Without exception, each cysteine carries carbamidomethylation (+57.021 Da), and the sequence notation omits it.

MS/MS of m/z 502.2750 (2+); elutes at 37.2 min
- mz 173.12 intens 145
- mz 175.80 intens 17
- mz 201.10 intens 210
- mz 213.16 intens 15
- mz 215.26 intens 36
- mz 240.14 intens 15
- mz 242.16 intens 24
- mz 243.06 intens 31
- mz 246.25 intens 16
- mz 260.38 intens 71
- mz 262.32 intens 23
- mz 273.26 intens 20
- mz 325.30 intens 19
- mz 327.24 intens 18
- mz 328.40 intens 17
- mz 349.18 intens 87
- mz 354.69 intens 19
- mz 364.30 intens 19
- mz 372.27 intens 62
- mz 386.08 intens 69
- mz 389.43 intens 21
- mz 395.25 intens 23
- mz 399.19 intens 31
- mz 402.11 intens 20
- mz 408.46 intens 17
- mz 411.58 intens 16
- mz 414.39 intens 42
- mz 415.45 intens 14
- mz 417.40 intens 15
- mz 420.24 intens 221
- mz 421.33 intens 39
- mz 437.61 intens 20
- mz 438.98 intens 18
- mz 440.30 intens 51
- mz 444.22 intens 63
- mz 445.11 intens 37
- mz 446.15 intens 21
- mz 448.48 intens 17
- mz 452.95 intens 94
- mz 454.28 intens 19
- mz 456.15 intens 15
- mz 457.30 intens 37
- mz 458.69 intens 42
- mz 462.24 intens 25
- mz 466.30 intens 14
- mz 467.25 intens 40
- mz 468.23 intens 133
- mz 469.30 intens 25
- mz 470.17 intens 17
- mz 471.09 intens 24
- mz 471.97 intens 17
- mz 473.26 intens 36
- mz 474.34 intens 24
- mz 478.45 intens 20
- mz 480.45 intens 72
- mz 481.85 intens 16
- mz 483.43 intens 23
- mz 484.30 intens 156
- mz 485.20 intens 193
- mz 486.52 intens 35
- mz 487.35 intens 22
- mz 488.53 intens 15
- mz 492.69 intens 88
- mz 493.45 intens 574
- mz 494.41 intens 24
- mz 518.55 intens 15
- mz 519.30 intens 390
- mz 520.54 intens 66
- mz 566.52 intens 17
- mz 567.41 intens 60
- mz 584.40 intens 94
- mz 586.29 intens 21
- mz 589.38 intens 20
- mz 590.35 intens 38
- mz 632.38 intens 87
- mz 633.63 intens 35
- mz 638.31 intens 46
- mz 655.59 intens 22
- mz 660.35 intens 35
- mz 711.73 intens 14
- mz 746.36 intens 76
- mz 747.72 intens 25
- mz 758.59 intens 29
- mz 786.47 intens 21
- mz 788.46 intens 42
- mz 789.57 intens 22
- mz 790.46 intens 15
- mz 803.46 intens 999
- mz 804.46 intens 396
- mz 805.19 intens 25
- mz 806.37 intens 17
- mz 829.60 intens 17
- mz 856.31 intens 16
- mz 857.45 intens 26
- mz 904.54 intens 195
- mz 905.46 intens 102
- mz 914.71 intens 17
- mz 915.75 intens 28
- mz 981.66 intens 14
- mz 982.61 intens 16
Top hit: VTGNIVASDK
Estimated probability: 99%
Runners-up: nothing close
Modified residues: none
Chemical formula: C42H74N12O16
Theoretical neutral mass: 1002.5346 Da
Intensity explained: 67%
Bond coverage: 8 of 9
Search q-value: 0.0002
Protein: Bactofilin BacO (bacO, Q1D3H1)
Position in protein: 80-89
Species: Myxococcus xanthus
Stretches of unproven order: S8-D9
Peak assignments:
803.46 y8
493.45 precursor-H2O++
804.46 y8 isotope
519.30 y5
420.24 y4
201.10 b2
904.54 y9
485.20 b5
173.12 a2
468.23 b5-NH3
905.46 y9 isotope
452.95 y9++
584.40 b6
349.18 y3
632.38 y6
746.36 y7
372.27 b4
567.41 b6-NH3
638.31 b7-NH3
467.25 b5-H2O
421.33 y4 isotope
457.30 a5
857.45 b9
469.30 b5-NH3 isotope
786.47 y8-NH3

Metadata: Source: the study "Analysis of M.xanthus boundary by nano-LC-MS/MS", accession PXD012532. Organism: Myxococcus xanthus DK 1622. Conditions of this sample: strain: DK1622; material: colony cells from interaction zone; medium: CTT agar (1.5%); pairing: wild type with wild type (non-boundary); genotype: wild type. Proteins were digested with trypsin. Data were collected with CID fragmentation on LTQ Orbitrap Velos. Fragment masses are of low resolution, good to about 0.5 m/z.